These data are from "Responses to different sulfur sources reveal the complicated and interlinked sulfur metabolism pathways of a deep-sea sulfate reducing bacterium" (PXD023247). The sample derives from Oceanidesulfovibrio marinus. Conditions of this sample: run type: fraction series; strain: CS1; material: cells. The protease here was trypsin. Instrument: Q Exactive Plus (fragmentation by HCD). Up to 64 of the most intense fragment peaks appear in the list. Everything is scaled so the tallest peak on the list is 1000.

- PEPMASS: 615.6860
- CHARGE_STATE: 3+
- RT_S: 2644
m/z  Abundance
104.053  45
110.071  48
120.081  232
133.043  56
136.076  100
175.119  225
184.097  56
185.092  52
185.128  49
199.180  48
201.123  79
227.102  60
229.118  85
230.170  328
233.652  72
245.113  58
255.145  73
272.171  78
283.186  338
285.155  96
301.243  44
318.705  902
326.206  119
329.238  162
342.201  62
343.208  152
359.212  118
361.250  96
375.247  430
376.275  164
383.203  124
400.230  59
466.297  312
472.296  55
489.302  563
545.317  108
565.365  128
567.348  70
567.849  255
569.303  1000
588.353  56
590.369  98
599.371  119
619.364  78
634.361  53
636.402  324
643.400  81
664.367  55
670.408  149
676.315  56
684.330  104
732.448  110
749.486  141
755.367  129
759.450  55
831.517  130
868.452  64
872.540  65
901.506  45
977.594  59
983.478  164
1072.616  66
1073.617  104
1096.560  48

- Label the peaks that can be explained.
  175.119 (y1), 272.171 (y2), 343.208 (y3), 569.303 (y5), 285.155 (y5^2), 684.330 (y6), 755.367 (y7), 868.452 (y8), 983.478 (y9), 1096.560 (y10), 329.238 (b1), 466.297 (b2), 233.652 (b2^2), 565.365 (b3), 283.186 (b3^2), 636.402 (b4), 318.705 (b4^2), 749.486 (b5), 375.247 (b5^2), 977.594 (b7), 489.302 (b7^2), 255.145 (y2-17), 301.243 (a1), 185.128 (internal AL), 201.123 (internal ID-28), 227.102 (internal PE), 229.118 (internal ID), 342.201 (internal LID), 110.071 (immonium H), 230.170 (intact tag)

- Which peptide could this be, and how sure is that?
  (tmt)-VHVALIDLADPEAPR
Confidence: 99%
Probable second peptide in the scan: (tmt)-ELFIVPGAR (2+, m/z 615.87): 400.230 (y4), 472.296 (b2), 619.364 (b3), 732.448 (b4), 759.450 (y7), 831.517 (b5)